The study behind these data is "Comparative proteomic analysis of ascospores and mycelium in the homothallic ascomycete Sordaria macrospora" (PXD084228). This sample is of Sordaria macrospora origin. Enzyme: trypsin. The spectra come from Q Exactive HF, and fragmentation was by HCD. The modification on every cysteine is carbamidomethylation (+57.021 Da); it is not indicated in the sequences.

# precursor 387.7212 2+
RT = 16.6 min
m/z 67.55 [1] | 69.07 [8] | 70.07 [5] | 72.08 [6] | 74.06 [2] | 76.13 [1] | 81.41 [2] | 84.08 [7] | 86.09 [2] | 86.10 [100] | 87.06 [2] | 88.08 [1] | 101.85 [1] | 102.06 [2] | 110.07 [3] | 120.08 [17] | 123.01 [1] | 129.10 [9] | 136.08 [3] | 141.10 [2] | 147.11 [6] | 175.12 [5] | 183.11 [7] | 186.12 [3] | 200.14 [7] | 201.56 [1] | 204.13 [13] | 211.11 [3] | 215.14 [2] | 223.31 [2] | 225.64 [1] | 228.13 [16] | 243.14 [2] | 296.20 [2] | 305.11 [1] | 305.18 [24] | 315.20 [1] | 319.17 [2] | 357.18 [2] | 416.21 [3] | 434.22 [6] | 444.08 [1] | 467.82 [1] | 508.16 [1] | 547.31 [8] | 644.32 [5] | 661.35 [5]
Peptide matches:
#1 INLETGK	99%
Mods: none; Chemical formula: C33H59N9O12; Monoisotopic mass: 773.4283 Da; Mass error: -0.6 ppm; Share of listed intensity explained: 73%; Bond coverage: 6 of 6; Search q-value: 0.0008; Stretches of unproven order: none
Fragment annotation: {"Imm-L/I": 86.10, "y3": 305.18, "b2": 228.13, "y2": 204.13, "y1-H2O": 129.10, "y5": 547.31, "a2": 200.14, "Imm-K-NH3": 84.08, "y1": 147.11, "y4": 434.22, "y6": 661.35, "y6-NH3": 644.32, "y2-H2O": 186.12, "y4-H2O": 416.21, "b2-NH3": 211.11, "Imm-E": 102.06, "internal LE": 243.14, "internal LE-CO": 215.14, "Imm-N": 87.06, "Imm-T": 74.06}